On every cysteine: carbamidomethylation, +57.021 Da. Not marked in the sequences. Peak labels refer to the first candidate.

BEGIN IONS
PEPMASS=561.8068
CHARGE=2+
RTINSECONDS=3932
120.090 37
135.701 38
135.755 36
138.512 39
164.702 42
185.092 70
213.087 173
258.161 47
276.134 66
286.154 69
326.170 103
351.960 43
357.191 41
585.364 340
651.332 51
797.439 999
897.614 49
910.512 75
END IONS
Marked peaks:
585.364,y5+
797.439,y7+
910.512,y8+
213.087,b2+
326.170,b3+
185.092,a2+
651.332,int(PDPLLD)
Plausible peptides:
#1 DPLPDPLLDK | moderate, 75%
Observed mass: 1121.599 Da

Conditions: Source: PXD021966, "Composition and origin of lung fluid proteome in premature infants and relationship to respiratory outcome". Source species: Homo sapiens. Conditions of this sample: material: tracheal aspirate; clinical group: intubated premature infant with lung injury. Enzyme: trypsin. The fragmentation method was HCD, and the measurements were made on Q Exactive.